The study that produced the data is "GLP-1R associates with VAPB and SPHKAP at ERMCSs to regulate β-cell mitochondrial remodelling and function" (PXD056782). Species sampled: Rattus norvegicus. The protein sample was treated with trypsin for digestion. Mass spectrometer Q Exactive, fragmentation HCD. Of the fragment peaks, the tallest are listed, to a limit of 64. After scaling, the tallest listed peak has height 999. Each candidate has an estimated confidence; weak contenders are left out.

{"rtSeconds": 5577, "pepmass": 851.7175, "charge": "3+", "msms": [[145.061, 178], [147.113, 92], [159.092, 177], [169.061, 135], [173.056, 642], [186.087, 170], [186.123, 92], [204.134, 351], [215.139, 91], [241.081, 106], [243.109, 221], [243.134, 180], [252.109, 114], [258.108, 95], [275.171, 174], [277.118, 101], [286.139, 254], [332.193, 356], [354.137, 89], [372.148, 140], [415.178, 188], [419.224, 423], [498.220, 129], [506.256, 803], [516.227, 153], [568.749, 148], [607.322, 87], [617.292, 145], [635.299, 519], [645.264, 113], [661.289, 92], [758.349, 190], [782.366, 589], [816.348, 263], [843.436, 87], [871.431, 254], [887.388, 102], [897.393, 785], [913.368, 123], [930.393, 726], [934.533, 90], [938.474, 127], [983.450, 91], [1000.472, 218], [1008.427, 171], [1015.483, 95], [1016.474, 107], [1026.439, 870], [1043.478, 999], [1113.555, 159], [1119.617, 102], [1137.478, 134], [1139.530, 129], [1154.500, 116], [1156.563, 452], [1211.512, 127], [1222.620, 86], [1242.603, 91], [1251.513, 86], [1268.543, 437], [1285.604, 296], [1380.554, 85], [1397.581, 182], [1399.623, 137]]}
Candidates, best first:
- (carb)-EIETYHNLLEGGQEDFESSGAGK [very likely]
Modifications: carbamylation on the N-terminus | Elemental formula: C108H161N29O43 | Share of listed intensity explained: 82% | Bonds covered: 21 of 22 | Source protein: Keratin, type I cytoskeletal 9 (KRT9, P35527) | Protein positions: 450-472 | Protein's organism: Homo sapiens | Neutral mass: 2552.131 Da | Order not fixed by the main ion series: Y5-H6
Interpreted peaks:
147.11  y1
204.13  y2
275.17  y3
332.19  y4
419.22  y5
506.26  y6
635.30  y7
782.37  y8
897.39  y9
1026.44  y10
1154.50  y11
1211.51  y12
1268.54  y13
1397.58  y14
173.06  b1
286.14  b2
415.18  b3
516.23  b4
816.35  b6
930.39  b7
1043.48  b8
1156.56  b9
1285.60  b10
186.12  y2-H2O
617.29  y7-H2O
1008.43  y10-H2O
1137.48  y11-NH3
568.75  y11-H2O++
1251.51  y13-NH3
1380.55  y14-NH3
498.22  b4-H2O
913.37  b7-NH3
1139.53  b9-NH3
145.06  a1
1015.48  a8
186.09  int(GQ)
215.14  int(IE-CO)
243.11  int(GGQ)
243.13  int(IE)
252.11  int(HN)
258.11  int(QE)
277.12  int(FE)
372.15  int(EGGQ)